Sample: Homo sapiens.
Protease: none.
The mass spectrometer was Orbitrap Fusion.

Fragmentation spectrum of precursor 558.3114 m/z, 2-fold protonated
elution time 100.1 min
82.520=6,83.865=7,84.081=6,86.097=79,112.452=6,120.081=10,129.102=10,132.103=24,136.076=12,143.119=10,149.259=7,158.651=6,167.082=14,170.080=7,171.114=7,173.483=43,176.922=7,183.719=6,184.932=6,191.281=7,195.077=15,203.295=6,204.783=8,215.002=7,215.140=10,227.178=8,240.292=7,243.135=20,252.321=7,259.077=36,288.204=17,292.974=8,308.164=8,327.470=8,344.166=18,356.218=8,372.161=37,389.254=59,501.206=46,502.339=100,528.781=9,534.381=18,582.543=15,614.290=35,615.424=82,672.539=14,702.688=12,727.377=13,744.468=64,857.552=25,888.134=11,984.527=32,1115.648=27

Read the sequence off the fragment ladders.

In neutral form, the 2+ precursor at m/z 558.3114 has a mass of 1114.608 Da.

Reading the y ions from the C-terminus, with water plus a proton (19.018) as the start:
y1 132.103: +113.085 = L/I
y2 288.204: +156.101 = R
y3 389.254: +101.050 = T
y4 502.339: +113.085 = L/I
y5 615.424: +113.085 = L/I
y6 744.468: +129.044 = E
y7 857.552: +113.084 = L/I
From the final y ion to the full peptide (MH+): 258.06 = an open gap

The b-ion series, read from the N-terminus, with a start of 1.007 (one proton):
b2 259.077: +258.070 = maybe E + E
b3 372.161: +113.084 = L/I
b4 501.206: +129.045 = E
b5 614.290: +113.084 = L/I
b6 727.377: +113.087 = L/I
b8 984.527: +257.150 = tentatively E + K, or R + T, order unknown
Beyond the last b ion, up to the whole peptide (MH+, less water): 113.08 = L/I

That gives [258.070]LELLTRL; these steps do not settle the rest. Any L could be I.

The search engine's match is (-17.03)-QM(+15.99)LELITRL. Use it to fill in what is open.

258.070: (-17.03)-QM(+15.99), 258.067 by calculation
Total: 1114.606 Da calculated, 1114.608 Da from the precursor.

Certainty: firm, 99%
Ion assignments: y1 (132.103); y2 (288.204); y3 (389.254); y4 (502.339); y5 (615.424); y6 (744.468); y7 (857.552); b2 (259.077); b3 (372.161); b4 (501.206); b5 (614.290); b6 (727.377); b8 (984.527); b2-CH4SO (195.077); b3-CH4SO (308.164); a3 (344.166); int(IT) (215.140); int(LI) (227.178); int(LE) (243.135); int(LEL) (356.218); L/I immonium (86.097)